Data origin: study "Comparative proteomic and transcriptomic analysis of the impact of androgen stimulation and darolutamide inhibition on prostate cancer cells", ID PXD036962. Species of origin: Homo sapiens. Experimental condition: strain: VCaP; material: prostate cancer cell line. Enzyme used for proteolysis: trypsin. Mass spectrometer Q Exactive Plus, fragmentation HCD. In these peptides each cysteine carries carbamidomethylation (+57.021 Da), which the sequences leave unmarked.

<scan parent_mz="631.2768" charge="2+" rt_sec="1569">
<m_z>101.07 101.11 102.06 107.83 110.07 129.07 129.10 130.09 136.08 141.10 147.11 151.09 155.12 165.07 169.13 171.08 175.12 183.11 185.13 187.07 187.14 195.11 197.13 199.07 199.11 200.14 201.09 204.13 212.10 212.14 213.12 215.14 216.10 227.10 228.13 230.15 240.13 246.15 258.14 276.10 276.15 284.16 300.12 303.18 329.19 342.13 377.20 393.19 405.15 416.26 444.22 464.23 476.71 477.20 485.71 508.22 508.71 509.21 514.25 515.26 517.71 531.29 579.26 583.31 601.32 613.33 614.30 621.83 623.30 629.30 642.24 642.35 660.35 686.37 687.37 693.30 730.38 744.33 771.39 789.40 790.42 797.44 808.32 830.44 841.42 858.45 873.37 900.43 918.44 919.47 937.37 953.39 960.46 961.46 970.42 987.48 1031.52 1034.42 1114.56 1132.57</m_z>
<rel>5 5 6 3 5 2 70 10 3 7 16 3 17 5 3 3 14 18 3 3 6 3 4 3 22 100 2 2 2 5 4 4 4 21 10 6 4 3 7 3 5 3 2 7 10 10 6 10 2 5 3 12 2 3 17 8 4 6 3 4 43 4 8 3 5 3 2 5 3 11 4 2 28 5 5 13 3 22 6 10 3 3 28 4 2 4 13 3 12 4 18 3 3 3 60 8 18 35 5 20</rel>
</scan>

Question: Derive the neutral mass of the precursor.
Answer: 1260.539 Da = 2 × (m/z − 1.00728).

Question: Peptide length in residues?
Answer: Residue count: 11.

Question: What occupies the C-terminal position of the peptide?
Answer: R, that is, arginine.

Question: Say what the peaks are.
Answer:
175.12,y1
246.15,y2
393.19,y3
508.22,y4
579.26,y5
693.30,y6
808.32,y7
937.37,y8
1034.42,y9
517.71,y9^2
228.13,b2
329.19,y3-64
444.22,y4-64
515.26,y5-64
629.30,y6-64
744.33,y7-64
873.37,y8-64
970.42,y9-64
485.71,y9-64^2
508.71,y9-18^2
200.14,a2
342.13,internal-PED
405.15,internal-ADM(ox)A
102.06,Imm-E

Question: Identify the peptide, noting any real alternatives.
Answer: NIPEDNADM(ox)AR
Match confidence: near certain
Lower-ranked matches: none in contention

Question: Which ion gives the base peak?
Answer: The signal at m/z 200.14 corresponds to a2, namely the first 2 residues (NI), charge 1+, minus CO.

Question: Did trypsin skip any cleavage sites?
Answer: It has none.

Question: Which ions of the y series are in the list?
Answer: y1, y2, y3, y4, y5, y6, y7, y8 and y9.